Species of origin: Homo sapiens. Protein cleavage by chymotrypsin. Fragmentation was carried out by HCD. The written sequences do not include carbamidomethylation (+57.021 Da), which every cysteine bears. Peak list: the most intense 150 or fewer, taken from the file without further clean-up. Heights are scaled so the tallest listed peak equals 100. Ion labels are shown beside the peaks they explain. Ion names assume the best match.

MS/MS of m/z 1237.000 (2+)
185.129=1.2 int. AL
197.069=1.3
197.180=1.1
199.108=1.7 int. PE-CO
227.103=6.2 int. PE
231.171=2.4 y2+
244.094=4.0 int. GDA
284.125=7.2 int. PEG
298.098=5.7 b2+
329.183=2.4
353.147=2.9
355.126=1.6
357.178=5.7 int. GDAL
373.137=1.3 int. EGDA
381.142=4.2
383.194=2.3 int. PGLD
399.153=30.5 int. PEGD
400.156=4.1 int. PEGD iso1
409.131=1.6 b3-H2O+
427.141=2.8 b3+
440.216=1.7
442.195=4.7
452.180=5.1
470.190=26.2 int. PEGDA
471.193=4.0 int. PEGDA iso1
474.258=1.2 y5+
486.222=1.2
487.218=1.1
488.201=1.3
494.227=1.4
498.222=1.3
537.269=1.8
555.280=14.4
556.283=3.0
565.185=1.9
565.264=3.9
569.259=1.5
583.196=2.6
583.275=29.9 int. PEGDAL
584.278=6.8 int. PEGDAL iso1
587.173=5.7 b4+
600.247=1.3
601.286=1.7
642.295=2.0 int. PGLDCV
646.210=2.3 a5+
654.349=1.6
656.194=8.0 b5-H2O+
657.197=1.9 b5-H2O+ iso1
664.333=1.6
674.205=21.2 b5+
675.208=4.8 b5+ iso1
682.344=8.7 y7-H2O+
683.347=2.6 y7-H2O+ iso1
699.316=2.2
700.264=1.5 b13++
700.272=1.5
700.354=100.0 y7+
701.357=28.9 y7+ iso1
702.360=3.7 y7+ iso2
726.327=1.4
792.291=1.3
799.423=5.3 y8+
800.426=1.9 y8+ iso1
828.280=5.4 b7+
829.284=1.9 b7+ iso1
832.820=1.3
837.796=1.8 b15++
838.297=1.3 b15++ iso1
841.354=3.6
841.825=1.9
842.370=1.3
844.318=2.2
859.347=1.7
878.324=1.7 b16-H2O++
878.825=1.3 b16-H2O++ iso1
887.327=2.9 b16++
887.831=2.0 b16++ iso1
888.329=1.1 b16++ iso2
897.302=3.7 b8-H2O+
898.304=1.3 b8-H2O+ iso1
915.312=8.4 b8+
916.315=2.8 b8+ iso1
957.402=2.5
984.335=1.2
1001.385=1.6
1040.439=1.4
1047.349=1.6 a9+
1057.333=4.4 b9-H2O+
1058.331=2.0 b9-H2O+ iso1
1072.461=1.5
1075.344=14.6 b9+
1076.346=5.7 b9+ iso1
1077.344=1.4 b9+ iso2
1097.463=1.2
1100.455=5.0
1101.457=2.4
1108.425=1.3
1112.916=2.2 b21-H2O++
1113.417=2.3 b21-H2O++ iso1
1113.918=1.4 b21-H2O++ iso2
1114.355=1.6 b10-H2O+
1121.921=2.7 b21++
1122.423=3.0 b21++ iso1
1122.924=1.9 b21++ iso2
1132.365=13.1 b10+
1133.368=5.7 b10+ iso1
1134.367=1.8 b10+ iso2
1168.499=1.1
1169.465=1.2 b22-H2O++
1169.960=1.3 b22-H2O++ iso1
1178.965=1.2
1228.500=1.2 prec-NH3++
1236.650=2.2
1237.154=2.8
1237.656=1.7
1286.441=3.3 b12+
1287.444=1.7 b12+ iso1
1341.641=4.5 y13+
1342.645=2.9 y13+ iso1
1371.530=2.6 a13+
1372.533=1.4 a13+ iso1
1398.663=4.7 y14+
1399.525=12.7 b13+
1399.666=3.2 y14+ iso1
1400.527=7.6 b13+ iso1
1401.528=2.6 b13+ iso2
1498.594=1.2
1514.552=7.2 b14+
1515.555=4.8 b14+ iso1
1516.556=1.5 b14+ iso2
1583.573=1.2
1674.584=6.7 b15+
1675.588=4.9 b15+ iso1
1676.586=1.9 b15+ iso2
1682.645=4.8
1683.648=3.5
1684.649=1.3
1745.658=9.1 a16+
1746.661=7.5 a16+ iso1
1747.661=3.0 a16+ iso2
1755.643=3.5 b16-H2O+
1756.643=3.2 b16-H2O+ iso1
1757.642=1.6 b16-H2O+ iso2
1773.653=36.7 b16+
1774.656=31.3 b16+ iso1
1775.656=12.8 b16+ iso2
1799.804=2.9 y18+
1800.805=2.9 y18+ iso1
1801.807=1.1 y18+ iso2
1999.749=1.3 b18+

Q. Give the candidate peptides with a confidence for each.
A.
#1 HCECSPGSCGPGLDCVPEGDALV	almost certain, 99%

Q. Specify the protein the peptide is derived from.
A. Uromodulin (UMOD, P07911), residues 147 to 169.

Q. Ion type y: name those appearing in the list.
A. y2, y5, y7, y8, y13, y14 and y18.